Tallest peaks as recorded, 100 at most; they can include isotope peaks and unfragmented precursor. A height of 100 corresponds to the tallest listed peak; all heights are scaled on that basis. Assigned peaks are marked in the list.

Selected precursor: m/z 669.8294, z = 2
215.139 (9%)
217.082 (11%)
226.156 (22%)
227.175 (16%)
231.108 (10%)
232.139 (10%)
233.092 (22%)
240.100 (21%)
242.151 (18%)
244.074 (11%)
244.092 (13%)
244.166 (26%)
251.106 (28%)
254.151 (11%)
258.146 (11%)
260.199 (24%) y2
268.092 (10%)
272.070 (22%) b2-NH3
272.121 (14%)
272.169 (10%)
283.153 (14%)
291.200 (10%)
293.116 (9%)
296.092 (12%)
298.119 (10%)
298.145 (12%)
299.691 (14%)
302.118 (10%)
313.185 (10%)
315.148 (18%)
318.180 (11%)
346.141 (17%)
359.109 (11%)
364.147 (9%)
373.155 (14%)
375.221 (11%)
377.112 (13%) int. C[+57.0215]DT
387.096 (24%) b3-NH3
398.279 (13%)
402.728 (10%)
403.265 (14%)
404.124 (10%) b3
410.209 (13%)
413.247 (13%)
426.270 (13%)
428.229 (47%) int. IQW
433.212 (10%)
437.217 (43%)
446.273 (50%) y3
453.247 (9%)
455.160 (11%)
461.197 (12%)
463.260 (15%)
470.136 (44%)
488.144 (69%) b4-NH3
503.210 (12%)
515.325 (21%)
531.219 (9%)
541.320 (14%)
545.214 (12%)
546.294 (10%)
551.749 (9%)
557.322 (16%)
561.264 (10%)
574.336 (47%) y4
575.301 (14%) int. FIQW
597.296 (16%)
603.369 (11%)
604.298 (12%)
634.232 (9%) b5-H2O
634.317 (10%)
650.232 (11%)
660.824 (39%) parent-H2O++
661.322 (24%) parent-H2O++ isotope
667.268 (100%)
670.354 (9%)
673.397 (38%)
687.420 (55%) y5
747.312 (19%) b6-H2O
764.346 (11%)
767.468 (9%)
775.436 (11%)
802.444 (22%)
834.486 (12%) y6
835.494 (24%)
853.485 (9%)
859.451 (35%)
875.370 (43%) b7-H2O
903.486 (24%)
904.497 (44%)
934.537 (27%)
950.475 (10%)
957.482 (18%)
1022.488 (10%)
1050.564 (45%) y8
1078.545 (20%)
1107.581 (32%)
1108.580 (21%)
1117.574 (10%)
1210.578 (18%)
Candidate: QC[+57.0215]DTFIQWLK
Reliability: 99%
Formula: C61H91N15O17S | Precursor mass error: +0.3 ppm | Matched intensity: 29% | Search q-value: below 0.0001 | Neutral mass: 1337.644 Da | Stretches of unproven order: Q1-C2, L9-K10

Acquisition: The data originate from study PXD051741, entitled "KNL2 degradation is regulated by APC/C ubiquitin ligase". Species sampled: Arabidopsis thaliana. The digesting enzyme was trypsin. The instrument used was maXis.